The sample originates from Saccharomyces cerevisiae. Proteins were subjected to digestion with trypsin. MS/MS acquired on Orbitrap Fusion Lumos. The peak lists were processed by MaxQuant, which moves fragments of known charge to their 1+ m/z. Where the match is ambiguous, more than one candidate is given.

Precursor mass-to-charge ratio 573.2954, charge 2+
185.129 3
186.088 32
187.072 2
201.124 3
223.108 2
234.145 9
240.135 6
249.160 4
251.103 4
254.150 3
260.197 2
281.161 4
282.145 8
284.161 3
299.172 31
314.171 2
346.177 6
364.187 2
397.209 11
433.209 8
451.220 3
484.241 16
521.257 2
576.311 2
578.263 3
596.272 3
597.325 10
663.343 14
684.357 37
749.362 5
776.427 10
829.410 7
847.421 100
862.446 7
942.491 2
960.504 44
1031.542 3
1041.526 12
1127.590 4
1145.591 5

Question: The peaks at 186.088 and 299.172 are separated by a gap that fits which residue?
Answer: The gap equals 113.084 and corresponds to leucine or isoleucine (L/I), which has a residue mass of 113.084.

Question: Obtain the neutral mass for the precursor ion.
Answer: 1144.576 Da, found by subtracting 1.00728 from the m/z and multiplying the difference by 2.

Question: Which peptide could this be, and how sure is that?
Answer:
- NAIYSLSYSK: 99%

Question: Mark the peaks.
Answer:
  185.129 AI internal
  186.088 b2
  201.124 SL internal
  223.108 YS-CO internal
  234.145 y2
  251.103 YS internal
  281.161 b3-H2O
  282.145 b3-NH3
  299.172 b3
  346.177 IYS-H2O internal
  364.187 IYS internal
  397.209 y3
  451.220 YSLS internal
  484.241 y4
  597.325 y5
  684.357 y6
  829.410 y7-H2O
  847.421 y7
  942.491 y8-H2O
  960.504 y8
  1031.542 y9
  1145.591 parent

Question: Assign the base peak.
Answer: m/z 847.421 corresponds to y7, i.e. the last 7 residues (YSLSYSK), charge 1+.

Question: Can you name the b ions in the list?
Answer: b2 and b3.